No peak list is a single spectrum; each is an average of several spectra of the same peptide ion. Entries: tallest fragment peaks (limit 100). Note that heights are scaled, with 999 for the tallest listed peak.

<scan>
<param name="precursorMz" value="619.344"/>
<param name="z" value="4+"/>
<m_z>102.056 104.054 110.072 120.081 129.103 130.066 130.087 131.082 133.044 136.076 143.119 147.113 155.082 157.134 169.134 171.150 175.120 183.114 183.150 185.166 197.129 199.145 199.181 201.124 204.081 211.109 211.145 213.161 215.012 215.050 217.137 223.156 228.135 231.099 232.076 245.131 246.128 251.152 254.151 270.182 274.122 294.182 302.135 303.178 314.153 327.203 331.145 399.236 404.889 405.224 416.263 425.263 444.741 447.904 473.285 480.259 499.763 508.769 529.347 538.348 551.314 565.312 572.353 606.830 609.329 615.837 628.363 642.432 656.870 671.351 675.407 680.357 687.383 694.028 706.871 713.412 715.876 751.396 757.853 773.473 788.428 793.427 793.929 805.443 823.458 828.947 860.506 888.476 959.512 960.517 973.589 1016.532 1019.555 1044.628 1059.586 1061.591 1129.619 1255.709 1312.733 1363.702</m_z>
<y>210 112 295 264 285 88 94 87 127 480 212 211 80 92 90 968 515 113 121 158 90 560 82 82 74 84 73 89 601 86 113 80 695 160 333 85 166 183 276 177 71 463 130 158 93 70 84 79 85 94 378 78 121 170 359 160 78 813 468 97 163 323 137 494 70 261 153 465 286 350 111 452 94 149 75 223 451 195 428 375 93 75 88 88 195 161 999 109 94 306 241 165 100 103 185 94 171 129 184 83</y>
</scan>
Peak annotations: {"175.120": "y1 +R", "303.178": "y2 +Q", "416.263": "y3 +L", "529.347": "y4 +I", "642.432": "y5 +L", "773.473": "y6 +M", "860.506": "y7 +S", "973.589": "y8 +I", "1044.628": "y9 +A", "251.152": "b2 +HL", "888.476": "b9", "444.741": "b9^2", "959.512": "b10 +A", "480.259": "b10^2", "1016.532": "b11 +G", "508.769": "b11^2", "1129.619": "b12 +I", "565.312": "b12^2", "615.837": "b13^2 +T", "680.357": "b14^2 +E", "715.876": "b15^2 +A", "751.396": "b16^2 +A", "399.236": "y3-NH3", "499.763": "b11-H2O^2", "606.830": "b13-H2O^2", "671.351": "b14-H2O^2", "706.871": "b15-H2O^2", "223.156": "a2", "183.114": "IS-H2O internal", "201.124": "IS internal", "217.137": "ML-CO internal", "231.099": "TE internal", "245.131": "ML internal", "302.135": "TEA internal", "102.056": "imm E", "104.054": "imm M", "110.072": "imm H"}
Call: HLTGHTLGAAGITEAAISMLILQR 0.99
Mods: none
Elemental formula: C108H184N32O32S
Monoisotopic mass: 2473.3475 Da
Intensity explained: 45%
Backbone bonds with an ion: 16 of 23

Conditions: Taxonomy: Escherichia coli. Fragmentation by HCD.